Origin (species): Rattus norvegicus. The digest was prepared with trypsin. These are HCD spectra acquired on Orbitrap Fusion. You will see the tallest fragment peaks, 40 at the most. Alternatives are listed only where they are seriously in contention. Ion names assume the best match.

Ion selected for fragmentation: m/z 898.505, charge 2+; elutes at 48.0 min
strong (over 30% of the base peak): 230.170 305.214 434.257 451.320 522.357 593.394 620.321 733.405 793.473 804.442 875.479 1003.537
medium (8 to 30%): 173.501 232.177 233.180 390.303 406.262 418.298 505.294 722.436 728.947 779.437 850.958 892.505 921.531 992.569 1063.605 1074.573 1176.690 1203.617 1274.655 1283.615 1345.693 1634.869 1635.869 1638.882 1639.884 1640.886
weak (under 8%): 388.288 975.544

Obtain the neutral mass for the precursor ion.
Applying (m/z − 1.00728) × 2 yields 1794.995 Da.

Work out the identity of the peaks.
451.320 is y1; 522.357 is y2; 593.394 is y3; 722.436 is y4; 793.473 is y5; 921.531 is y6; 992.569 is y7; 1063.605 is y8; 1176.690 is y9; 434.257 is b1; 505.294 is b2; 620.321 is b3; 733.405 is b4; 804.442 is b5; 875.479 is b6; 1003.537 is b7; 1074.573 is b8; 1203.617 is b9; 1274.655 is b10; 1345.693 is b11; 975.544 is y7-NH3; 406.262 is a1; 305.214 is whole tag

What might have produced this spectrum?
1. (+304.21)-EADLAAQAEAAK(+304.21) | high, 99%

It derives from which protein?
Large ribosomal subunit protein uL11m (Mrpl11, A6HZ10), residues 180 to 191.